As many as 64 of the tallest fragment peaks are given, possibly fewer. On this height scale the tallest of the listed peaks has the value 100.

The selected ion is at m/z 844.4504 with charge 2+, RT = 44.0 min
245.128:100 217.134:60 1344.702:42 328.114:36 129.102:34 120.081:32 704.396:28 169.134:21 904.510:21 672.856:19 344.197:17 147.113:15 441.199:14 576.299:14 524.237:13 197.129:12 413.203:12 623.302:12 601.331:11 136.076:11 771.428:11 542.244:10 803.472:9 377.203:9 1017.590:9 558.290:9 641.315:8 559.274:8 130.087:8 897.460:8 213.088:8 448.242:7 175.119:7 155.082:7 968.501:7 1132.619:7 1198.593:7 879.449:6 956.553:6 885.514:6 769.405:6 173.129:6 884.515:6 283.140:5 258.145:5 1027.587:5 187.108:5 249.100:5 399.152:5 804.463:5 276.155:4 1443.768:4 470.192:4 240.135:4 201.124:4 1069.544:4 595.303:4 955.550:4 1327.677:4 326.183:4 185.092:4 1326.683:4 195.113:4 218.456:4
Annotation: 147.113 y1 +K; 276.155 y2 +E; 377.203 y3 +T; 448.242 y4 +A; 576.299 y5 +Q; 704.396 y6 +K; 904.510 y8 +TV; 1017.590 y9 +I; 1132.619 y10 +D; 1344.702 y12 +PD; 672.856 y12++; 1443.768 y13 +V; 245.128 b2 +FP; 344.197 b3 +V; 129.102 y1-H2O; 130.087 y1-NH3; 258.145 y2-H2O; 558.290 y5-H2O; 559.274 y5-NH3; 1326.683 y12-H2O; 1327.677 y12-NH3; 326.183 b3-H2O; 217.134 a2; 169.134 PV-CO internal; 173.129 TV-CO internal; 185.092 PD-CO internal; 197.129 PV internal; 201.124 TV internal; 213.088 PD internal; 328.114 PDD internal; 441.199 PDDI internal; 524.237 PVPDD internal; 542.244 PDDIT internal; 641.315 PDDITV internal; 120.081 Imm-F
Sequences that fit:
  FPVPDDITVKQATEK [99%]
PTMs: none
Precursor mass error: +2.0 ppm
Explained intensity: 76%
Bonds covered: 11 of 14
Stretches of unproven order: F1-P2, P4-D5, T8-V9

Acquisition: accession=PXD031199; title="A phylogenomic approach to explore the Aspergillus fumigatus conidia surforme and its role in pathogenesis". Sample conditions: material: conidial surface peptides (trypsin shaving); medium: potato dextrose agar. Protease used: trypsin. MS/MS acquired on Q Exactive HF.